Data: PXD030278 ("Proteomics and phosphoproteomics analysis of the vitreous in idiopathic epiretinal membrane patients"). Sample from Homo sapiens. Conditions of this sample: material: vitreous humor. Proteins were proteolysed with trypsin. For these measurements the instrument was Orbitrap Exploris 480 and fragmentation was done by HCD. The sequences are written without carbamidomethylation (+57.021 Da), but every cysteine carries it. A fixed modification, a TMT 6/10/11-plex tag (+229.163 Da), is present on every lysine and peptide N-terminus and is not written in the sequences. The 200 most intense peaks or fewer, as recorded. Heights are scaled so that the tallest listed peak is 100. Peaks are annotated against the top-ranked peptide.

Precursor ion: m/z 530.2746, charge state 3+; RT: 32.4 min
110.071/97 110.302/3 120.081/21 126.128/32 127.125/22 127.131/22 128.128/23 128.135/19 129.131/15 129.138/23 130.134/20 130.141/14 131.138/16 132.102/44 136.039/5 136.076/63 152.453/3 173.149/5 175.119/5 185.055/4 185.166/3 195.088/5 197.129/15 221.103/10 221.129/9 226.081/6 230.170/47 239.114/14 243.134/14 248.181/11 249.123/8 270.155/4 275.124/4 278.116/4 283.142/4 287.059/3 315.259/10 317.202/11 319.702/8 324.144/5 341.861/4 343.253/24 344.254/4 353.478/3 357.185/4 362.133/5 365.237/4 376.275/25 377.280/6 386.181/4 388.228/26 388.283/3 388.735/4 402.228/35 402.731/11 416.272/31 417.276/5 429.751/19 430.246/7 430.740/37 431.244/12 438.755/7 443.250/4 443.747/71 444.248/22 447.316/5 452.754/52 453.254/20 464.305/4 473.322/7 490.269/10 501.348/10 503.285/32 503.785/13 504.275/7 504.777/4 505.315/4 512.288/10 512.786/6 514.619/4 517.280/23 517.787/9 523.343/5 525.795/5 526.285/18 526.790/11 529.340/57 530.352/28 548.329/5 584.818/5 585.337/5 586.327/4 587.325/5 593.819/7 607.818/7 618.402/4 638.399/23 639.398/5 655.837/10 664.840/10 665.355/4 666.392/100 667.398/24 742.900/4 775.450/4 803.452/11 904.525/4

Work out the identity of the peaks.
132.102 [y1 +L], 343.253 [b1 +I], 666.392 [b3 +WH], 803.452 [b4 +H], 402.228 [b4^2], 452.754 [b5^2 +T], 526.285 [b6^2 +F], 607.818 [b7^2 +Y], 664.840 [b8^2 +N], 243.134 [y2-18], 443.747 [b5-18^2], 517.280 [b6-18^2], 655.837 [b8-18^2], 315.259 [a1], 638.399 [a3], 775.450 [a4], 221.103 [int(HT-18)], 221.129 [int(TF-28)], 239.114 [int(HT)], 249.123 [int(TF)], 275.124 [int(HH)], 324.144 [int(WH)], 386.181 [int(HTF)], 110.071 [imm. H], 120.081 [imm. F], 136.076 [imm. Y], 230.170 [tag ion], 126.128 [reporter], 127.125 [reporter], 127.131 [reporter], 128.128 [reporter], 128.135 [reporter], 129.131 [reporter], 129.138 [reporter], 130.134 [reporter], 130.141 [reporter], 131.138 [reporter], 344.254 [b1 iso1], 402.731 [b4^2 iso1], 444.248 [b5-18^2 iso1], 453.254 [b5^2 iso1], 526.790 [b6^2 iso1], 639.398 [a3 iso1], 667.398 [b3 iso1]

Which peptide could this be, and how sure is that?
IWHHTFYNEL
Est. probability: 99%
Other candidates: n/a

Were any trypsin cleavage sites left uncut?
No, none.

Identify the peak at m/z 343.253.
The m/z 343.253 peak is b1, meaning the first residue (I), charge 1+.